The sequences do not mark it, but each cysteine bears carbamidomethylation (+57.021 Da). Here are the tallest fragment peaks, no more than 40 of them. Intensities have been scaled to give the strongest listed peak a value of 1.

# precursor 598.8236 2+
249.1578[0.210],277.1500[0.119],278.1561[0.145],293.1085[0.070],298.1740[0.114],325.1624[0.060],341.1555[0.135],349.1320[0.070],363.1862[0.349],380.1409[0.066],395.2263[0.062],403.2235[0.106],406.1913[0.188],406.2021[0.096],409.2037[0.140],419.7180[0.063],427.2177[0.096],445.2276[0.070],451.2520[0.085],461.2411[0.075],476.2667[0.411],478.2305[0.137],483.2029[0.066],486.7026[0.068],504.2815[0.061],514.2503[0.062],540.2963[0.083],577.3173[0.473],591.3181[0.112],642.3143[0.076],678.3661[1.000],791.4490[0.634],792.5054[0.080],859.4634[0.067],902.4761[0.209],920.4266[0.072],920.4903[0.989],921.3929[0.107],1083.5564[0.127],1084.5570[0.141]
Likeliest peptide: LYEITTLSEK
Confidence in the match: 99%
PTMs: none | Molecular formula: C54H89N11O19 | Theoretical neutral mass: 1195.6336 Da | Error: -0.8 ppm | Explained intensity: 66%
Interpreted peaks: {"a(2)": 249.1578, "b(2)": 277.1500, "y(3)": 363.1862, "b(3)": 406.2021, "internal-EITT": 445.2276, "y(4)": 476.2667, "y(5)": 577.3173, "y(6)": 678.3661, "y(7)": 791.4490, "y(8)-H2O": 902.4761, "y(8)": 920.4903, "y(9)": 1083.5564, "y(9) isotope": 1084.5570}

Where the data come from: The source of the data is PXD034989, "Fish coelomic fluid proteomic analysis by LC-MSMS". The protein sample was treated with trypsin for digestion. Acquisition instrument: timsTOF Pro.